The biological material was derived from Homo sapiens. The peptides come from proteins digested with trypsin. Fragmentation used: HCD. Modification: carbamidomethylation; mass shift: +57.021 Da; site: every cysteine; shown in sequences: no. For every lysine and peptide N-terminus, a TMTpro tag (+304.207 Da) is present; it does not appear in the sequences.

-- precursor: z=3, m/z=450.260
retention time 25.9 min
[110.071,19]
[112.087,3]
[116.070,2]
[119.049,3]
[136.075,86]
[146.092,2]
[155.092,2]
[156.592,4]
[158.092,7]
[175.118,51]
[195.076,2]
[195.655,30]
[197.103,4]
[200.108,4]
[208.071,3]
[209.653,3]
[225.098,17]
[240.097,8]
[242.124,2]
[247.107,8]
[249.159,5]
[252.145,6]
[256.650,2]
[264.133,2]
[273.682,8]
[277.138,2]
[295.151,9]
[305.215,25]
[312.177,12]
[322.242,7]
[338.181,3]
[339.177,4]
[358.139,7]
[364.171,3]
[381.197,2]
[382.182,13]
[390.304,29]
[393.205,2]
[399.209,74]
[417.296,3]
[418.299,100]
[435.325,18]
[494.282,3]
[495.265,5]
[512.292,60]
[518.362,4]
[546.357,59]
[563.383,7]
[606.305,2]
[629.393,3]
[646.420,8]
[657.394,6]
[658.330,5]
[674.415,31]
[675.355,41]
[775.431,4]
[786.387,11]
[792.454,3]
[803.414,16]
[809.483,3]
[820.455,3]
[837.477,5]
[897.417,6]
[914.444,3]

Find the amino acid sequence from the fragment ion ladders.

The precursor, m/z 450.260 with charge state 3+, has neutral mass 1347.758 Da.

y ladder, starting at 19.018 for water plus a proton, read from the C-terminus:
y1 175.118: +156.100 = R
y2 312.177: +137.059 = H
y3 399.209: +87.032 = S
y4 512.292: +113.083 = L/I
y5 675.355: +163.063 = Y
y6 803.414: +128.059 = Q
Delta (MH+ - last y): 545.35 = a gap, perhaps L/I + Q, after taking off the terminal +304.21

b ions: N-terminus first, starting mass one proton (1.007):
b1 418.299: +417.292 = L/I with the terminal +304.21
b2 546.357: +128.058 = Q
b3 674.415: +128.058 = Q
b4 837.477: +163.062 = Y

Answer: the peptide is IQQYISHR, with calculated mass 1347.758 Da. The mass differences alone cannot distinguish L from I.

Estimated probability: 99%
Fragment ions: 110.071 (imm H); 112.087 (imm R-NH3); 136.075 (imm Y); 156.592 (y2 2+); 158.092 (y1-NH3); 175.118 (y1); 197.103 (internal-SH-CO); 200.108 (y3 2+); 225.098 (internal-SH); 256.650 (y4 2+); 295.151 (y2-NH3); 305.215 (cleaved tag); 312.177 (y2); 338.181 (y5 2+); 381.197 (y3-H2O); 382.182 (y3-NH3); 390.304 (a1); 393.205 (y6-H2O 2+); 399.209 (y3); 418.299 (b1); 494.282 (y4-H2O); 495.265 (y4-NH3); 512.292 (y4); 518.362 (a2); 546.357 (b2); 646.420 (a3); 657.394 (b3-NH3); 658.330 (y5-NH3); 674.415 (b3); 675.355 (y5); 786.387 (y6-NH3); 803.414 (y6); 809.483 (a4); 820.455 (b4-NH3); 837.477 (b4); 914.444 (y7-NH3)